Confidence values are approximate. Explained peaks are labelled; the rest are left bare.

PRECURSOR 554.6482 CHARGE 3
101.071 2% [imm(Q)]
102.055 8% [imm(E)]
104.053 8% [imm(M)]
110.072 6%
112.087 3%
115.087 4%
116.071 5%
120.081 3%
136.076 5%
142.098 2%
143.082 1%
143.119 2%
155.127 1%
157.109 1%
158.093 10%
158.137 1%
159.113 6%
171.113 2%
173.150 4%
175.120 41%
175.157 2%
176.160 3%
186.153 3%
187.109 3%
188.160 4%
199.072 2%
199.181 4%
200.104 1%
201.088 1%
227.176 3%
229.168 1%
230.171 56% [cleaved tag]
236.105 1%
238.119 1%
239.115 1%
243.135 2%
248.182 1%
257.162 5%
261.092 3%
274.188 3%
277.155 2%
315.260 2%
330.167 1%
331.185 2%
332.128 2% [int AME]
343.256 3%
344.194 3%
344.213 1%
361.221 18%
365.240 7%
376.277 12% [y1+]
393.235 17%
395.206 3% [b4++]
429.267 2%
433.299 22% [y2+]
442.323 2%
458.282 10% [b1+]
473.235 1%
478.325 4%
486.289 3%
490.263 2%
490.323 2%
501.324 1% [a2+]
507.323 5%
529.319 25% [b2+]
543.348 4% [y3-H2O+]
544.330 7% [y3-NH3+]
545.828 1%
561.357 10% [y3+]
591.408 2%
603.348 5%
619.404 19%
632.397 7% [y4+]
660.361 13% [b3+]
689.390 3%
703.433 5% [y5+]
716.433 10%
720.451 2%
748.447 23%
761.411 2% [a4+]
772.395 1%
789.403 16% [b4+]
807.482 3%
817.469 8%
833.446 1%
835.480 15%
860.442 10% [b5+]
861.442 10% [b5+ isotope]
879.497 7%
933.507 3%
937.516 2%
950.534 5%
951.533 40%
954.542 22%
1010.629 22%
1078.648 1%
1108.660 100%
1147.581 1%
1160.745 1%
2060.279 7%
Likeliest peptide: [TMT6plex]-K[Succinyl]AMEAVAAQGK[TMT6plex]
Match confidence: 90%
Also possible: none
Calculated monoisotopic mass: 1660.9224 Da
Matched intensity: 31%
Backbone bonds with an ion: 10 of 10
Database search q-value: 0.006
Observed mass: 1660.923 Da

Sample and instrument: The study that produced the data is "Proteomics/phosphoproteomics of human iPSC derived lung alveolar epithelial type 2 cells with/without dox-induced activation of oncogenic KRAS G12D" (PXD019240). The biological source of the sample is Homo sapiens. Sample details: strain: iPSC line with NKX2-1 GFP and SFTPC tdTomato reporters; material: iPSC-derived alveolar epithelial type 2 cells; genotype: doxycycline-inducible KRAS G12D in AAVS1; extract: whole proteome; tmt mix: doxycycline vs vehicle. Proteins were subjected to digestion with trypsin. Instrument = Q Exactive HF-X. Fragment peaks have been charge-reduced to 1+ wherever their charge could be determined.